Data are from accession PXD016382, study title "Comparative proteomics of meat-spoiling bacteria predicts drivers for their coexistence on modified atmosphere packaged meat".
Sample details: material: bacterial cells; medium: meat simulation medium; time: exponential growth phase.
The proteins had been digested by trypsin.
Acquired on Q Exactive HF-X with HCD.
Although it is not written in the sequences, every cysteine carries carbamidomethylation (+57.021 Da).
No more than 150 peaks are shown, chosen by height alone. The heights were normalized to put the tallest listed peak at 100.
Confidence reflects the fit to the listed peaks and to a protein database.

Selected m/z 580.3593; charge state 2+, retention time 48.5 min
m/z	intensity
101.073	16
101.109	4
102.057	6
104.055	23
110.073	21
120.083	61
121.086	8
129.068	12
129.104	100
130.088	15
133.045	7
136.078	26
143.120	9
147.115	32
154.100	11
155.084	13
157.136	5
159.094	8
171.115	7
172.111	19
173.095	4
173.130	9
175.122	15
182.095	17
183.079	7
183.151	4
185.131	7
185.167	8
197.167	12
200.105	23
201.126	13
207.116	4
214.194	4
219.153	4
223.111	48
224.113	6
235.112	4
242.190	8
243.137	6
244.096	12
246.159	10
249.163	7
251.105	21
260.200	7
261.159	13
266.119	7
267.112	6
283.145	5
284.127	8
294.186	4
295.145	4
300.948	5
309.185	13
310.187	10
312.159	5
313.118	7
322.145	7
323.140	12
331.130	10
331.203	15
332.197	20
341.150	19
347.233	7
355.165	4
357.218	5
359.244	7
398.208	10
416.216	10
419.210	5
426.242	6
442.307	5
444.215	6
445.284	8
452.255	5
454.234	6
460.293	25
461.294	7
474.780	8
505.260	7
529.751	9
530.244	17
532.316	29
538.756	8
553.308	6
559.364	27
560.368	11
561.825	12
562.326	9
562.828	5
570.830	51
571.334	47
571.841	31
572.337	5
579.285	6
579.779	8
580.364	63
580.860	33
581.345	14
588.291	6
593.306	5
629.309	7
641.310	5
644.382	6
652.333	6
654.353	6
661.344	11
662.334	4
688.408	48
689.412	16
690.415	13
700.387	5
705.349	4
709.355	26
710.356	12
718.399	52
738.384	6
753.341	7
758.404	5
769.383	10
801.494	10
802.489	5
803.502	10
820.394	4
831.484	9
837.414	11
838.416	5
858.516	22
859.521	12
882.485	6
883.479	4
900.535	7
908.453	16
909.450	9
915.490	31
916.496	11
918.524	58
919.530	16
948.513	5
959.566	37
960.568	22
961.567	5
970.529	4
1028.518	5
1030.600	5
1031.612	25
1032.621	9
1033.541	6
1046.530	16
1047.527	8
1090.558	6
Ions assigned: 101.109 a1 | 102.057 imm(E) | 129.104 y1-H2O | 130.088 y1-NH3 | 147.115 y1 | 214.194 a2 | 242.190 b2 | 260.200 y2 | 347.233 y3 | 357.218 b3 | 442.307 y4-H2O | 700.387 b6 | 803.502 y7 | 918.524 y8 | 919.530 y8 isotope | 1031.612 y9 | 1032.621 y9 isotope
Sequences that fit:
  KIDLTELSIK, high, 90%
Mods: none
Chemical formula: C52H94N12O17
Calculated mass: 1158.6860 Da
Backbone bonds with an ion: 7 of 9
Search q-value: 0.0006
Observed mass: 1158.704 Da